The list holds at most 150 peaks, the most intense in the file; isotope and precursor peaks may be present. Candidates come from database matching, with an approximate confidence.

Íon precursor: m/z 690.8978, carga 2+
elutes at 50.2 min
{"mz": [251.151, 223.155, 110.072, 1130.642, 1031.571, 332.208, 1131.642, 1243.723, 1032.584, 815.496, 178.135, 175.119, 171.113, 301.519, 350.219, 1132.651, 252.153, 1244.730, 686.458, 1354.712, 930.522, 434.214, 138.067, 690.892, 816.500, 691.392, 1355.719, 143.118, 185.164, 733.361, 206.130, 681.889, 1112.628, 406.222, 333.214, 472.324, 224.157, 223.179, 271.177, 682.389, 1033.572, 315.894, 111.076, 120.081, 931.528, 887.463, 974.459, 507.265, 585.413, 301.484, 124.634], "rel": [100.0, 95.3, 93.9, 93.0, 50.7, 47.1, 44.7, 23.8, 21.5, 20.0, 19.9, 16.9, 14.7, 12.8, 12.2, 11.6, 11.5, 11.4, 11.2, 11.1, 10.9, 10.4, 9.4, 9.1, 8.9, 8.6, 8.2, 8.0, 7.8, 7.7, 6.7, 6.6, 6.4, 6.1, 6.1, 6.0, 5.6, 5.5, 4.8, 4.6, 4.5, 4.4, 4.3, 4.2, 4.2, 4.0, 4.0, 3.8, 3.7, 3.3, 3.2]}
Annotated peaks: 175.119 y1, 472.324 y4, 585.413 y5, 686.458 y6, 815.496 y7, 930.522 y8, 1031.571 y9, 1130.642 y10, 1243.723 y11, 251.151 b2, 350.219 b3, 271.177 y2-NH3, 1112.628 y10-H2O, 332.208 b3-H2O, 223.155 a2, 681.889 p-H2O^2, 690.892 p^2, 110.072 Imm-H, 111.076 Imm-H isotope, 224.157 a2 isotope, 252.153 b2 isotope, 333.214 b3-H2O isotope, 682.389 p-H2O^2 isotope, 691.392 p^2 isotope, 816.500 y7 isotope, 931.528 y8 isotope, 1131.642 y10 isotope, 1132.651 y10 2nd isotope, 1244.730 y11 isotope
First choice: HLVTDETLALLR
Chance of being right: 99%
Modifications: none | Monoisotopic mass: 1379.7773 Da | Intensity explained: 80% | Protein's organism: Streptomyces peucetius | Observed mass: 1379.781 Da | Order not fixed by the main ion series: A9-L11

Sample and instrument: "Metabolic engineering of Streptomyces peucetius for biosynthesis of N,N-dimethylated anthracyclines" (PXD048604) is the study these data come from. The sample was taken from Streptomyces peucetius subsp. caesius. Proteins were digested with trypsin. MS instrument: Q Exactive HF | fragmentation: HCD.